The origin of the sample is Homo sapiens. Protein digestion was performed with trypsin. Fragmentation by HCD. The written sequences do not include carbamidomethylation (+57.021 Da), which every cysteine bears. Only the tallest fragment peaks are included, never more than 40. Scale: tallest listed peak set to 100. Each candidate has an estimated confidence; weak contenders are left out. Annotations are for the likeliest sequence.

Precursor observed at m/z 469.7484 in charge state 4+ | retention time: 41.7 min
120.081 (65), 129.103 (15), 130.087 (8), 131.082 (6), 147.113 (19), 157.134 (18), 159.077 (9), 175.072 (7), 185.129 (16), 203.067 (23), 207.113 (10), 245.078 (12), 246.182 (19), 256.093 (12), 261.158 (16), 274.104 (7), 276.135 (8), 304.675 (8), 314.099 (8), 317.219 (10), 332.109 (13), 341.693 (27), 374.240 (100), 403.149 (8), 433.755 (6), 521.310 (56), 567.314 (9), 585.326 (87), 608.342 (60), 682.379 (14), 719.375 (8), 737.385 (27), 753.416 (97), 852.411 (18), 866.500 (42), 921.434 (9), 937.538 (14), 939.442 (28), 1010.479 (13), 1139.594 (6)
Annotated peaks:
120.081 imm(F)
129.103 y_1-H2O
130.087 y_1-NH3
131.082 internal AS-CO
147.113 y_1
157.134 internal AI-CO
159.077 internal AS
175.072 internal SD-CO
185.129 internal AI
203.067 internal SD
245.078 internal ED
246.182 y_2
256.093 internal ASD-H2O
261.158 y_5++
274.104 internal ASD
276.135 internal FGA
304.675 y_6++
314.099 internal SDE-H2O
317.219 y_3
332.109 internal SDE
341.693 b_6++
374.240 y_4
403.149 internal ASDE
433.755 b_8++
521.310 y_5
567.314 b_5-H2O
585.326 b_5
608.342 y_6
682.379 b_6
719.375 y_7-H2O
737.385 y_7
753.416 b_7
852.411 y_8
866.500 b_8
921.434 y_9-H2O
937.538 b_9
939.442 y_9
1010.479 y_10
1139.594 b_11
Assignment: KVLEDPAIASDESFGAVK
Probability correct: 0.99
Modifications: none | Formula: C83H134N20O29 | Mass error: +1.0 ppm | Species: Homo sapiens